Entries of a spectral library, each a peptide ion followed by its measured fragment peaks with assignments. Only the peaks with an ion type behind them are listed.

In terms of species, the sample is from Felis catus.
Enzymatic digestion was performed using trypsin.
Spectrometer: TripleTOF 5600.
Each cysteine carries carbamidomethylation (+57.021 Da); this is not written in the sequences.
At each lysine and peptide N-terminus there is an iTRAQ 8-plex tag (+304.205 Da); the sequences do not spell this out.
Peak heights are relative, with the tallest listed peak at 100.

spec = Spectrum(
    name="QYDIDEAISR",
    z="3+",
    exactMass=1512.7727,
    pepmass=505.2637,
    mz_values=[102.055, 136.076, 158.091, 175.120, 201.124, 217.081, 245.079, 245.127, 262.148, 316.114, 375.237, 405.269, 433.268, 446.276, 575.320, 690.346, 711.367],
    intensity_values=[16, 100, 32, 81, 15, 13, 33, 27, 20, 13, 23, 17, 81, 23, 32, 41, 23],
    ion=["imm. E", "imm. Y", "y1-NH3", "y1", "internal IS", "internal DE-CO", "internal DE", "y2-NH3", "y2", "internal DEA", "y3", "a1", "b1", "y4", "y5", "y6", "b3"]
)
Conf.: 99%